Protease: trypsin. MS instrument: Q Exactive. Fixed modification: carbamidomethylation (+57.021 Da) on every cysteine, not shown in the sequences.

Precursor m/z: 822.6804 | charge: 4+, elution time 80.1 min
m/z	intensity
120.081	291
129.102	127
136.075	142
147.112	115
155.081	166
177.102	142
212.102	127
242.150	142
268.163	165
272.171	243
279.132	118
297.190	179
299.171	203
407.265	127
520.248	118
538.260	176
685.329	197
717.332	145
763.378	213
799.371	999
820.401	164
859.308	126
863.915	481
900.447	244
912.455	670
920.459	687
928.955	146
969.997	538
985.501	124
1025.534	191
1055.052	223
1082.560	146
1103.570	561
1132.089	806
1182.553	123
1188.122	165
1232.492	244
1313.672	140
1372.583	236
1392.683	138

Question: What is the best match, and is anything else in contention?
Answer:
1. HIDATFNIIGPGLVLSNPDRPCHQIDLFK (prob. 99%)

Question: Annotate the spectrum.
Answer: 120.081 imm(F), 129.102 y1-H2O, 147.112 y1, 155.081 internal GP, 212.102 internal NP, 242.150 internal QI, 268.163 internal IGP, 407.265 y3, 520.248 b5-H2O, 538.260 b5, 685.329 b6, 763.378 y12(2+), 799.371 b7, 820.401 y13(2+), 863.915 y14(2+), 912.455 b8, 920.459 y15(2+), 969.997 y16(2+), 1025.534 b9, 1055.052 y18(2+), 1082.560 b10, 1103.570 y19(2+), 1132.089 y20(2+), 1313.672 y10

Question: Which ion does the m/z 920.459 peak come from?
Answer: The ion at m/z 920.459 is y15(2+), corresponding to the last 15 residues (LSNPDRPCHQIDLFK), charge 2+.